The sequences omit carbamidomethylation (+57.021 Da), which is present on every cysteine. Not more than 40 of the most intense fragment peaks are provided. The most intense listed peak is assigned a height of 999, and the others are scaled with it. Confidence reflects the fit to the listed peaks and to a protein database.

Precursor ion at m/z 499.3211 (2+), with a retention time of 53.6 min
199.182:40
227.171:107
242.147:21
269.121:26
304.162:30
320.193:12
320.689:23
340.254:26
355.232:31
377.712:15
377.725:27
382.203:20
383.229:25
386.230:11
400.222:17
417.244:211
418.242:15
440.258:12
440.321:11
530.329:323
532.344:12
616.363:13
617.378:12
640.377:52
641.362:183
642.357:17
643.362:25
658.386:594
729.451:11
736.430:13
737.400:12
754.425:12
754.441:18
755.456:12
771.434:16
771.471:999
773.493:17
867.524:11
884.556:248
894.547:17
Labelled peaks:
304.16: y2
417.24: y3
530.33: y4
658.39: y5
771.47: y6
884.56: y7
227.17: b2
340.25: b3
400.22: y3-NH3
640.38: y5-H2O
641.36: y5-NH3
320.69: y5-H2O^2
754.44: y6-NH3
377.73: y6-NH3^2
867.52: y7-NH3
199.18: a2
355.23: int(LLQ)
Best hit: LLLQILER 99%
Error: -5.5 ppm
Explained intensity: 89%
Bonds covered: 6 of 7
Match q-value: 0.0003
Residues the ladder does not order: E7-R8

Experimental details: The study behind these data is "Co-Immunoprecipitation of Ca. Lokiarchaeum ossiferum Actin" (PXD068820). The sample is from Candidatus Lokiarchaeum ossiferum. Digested with trypsin. The instrument in this experiment was timsTOF HT.